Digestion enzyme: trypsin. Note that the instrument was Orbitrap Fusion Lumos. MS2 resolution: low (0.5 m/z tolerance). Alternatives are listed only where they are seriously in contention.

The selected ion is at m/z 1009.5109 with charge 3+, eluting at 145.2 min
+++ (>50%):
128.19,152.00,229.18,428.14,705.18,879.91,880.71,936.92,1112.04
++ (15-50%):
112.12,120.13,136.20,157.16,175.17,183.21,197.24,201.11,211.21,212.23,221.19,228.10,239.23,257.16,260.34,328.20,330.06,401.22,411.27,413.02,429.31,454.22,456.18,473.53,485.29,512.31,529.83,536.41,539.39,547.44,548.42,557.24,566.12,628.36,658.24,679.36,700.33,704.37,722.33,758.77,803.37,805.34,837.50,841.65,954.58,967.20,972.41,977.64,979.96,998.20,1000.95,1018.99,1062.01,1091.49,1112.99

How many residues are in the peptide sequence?
Number of residues: 27.

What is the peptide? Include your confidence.
(carb)-LTNGFEVTSYIGGEGHNLQEHSVILIR
Confidence: fairly confident

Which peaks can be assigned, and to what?
* 1112.04 = y20 2+
* 879.91 = y16 2+
* 936.92 = y17 2+
* 705.18 = b6
* 837.50 = y7
* 136.20 = imm(Y)
* 120.13 = imm(F)
* 1062.01 = y19 2+
* 758.77 = y13 2+
* 700.33 = y6
* 175.17 = y1
* 967.20 = b18 2+
* 157.16 = b1
* 679.36 = y18 3+
* 401.22 = y3
* 411.27 = b4-H2O
* 201.11 = y3 2+

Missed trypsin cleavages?
Zero.

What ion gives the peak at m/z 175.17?
The ion observed at m/z 175.17 is y1. It represents the last residue (R), charge 1+.

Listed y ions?
y1, y3, y6, y7, y13, y16, y17, y18, y19 and y20.